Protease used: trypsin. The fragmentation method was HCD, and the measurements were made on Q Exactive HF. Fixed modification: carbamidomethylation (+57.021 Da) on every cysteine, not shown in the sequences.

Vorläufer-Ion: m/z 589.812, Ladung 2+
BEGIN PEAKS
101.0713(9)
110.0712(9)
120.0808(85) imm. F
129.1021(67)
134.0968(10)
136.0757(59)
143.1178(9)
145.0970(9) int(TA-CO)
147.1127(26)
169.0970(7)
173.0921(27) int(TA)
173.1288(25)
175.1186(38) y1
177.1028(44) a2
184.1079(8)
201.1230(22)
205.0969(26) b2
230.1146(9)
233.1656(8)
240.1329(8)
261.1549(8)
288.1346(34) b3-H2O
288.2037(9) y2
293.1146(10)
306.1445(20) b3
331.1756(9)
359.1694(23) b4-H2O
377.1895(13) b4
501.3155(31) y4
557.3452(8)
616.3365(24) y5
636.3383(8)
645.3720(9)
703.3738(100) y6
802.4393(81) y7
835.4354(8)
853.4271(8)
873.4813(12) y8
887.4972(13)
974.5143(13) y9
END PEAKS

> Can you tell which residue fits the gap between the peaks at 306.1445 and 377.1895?
Between the peaks lies a gap of 71.0450, matching alanine (A), for which the residue mass is 71.0371.

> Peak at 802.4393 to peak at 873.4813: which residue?
gap=71.0420; residue=alanine (A); residue mass=71.0371

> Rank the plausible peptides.
- GFTAVSDVNLR (confidence 0.99)

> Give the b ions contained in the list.
b2, b3 and b4.

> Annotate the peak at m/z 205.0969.
It is b2 at m/z 205.0969: the first 2 residues (GF), charge 1+.

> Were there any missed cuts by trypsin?
The peptide contains none.

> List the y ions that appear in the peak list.
y1, y2, y4, y5, y6, y7, y8 and y9.